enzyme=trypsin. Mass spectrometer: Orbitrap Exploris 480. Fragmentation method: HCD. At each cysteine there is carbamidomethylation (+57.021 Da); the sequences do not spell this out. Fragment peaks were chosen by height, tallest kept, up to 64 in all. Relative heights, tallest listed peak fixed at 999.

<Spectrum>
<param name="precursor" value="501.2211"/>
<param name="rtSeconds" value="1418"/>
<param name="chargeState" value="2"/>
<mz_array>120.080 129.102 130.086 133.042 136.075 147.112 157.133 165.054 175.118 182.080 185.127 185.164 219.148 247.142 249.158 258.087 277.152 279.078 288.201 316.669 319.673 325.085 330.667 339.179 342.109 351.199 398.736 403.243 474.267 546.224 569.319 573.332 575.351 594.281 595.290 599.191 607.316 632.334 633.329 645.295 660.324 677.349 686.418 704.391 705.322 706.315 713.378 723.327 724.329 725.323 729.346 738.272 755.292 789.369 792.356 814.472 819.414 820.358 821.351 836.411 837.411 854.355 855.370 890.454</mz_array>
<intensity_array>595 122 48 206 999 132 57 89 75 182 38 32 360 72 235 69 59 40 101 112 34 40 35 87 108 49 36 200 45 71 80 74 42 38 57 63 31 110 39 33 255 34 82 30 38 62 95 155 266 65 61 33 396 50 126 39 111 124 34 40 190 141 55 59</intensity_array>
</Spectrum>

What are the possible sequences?
FVRPCCY
ID confidence: probable

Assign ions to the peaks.
182.08  y1 +Y
342.11  y2 +C
599.19  y4 +PC
755.29  y5 +R
854.36  y6 +V
247.14  b2 +FV
403.24  b3 +R
660.32  b5 +PC
330.67  b5++
820.36  b6 +C
738.27  y5-NH3
219.15  a2
632.33  a5
792.36  a6
258.09  PC internal
120.08  imm F
133.04  imm C(cam)
136.08  imm Y

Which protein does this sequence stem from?
Importin N-terminal domain-containing protein (imb-2, A0A131MBF9), residues 792 to 798.

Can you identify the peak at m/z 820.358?
m/z 820.358 is assigned as b6, that is, the first 6 residues (FVRPCC), charge 1+.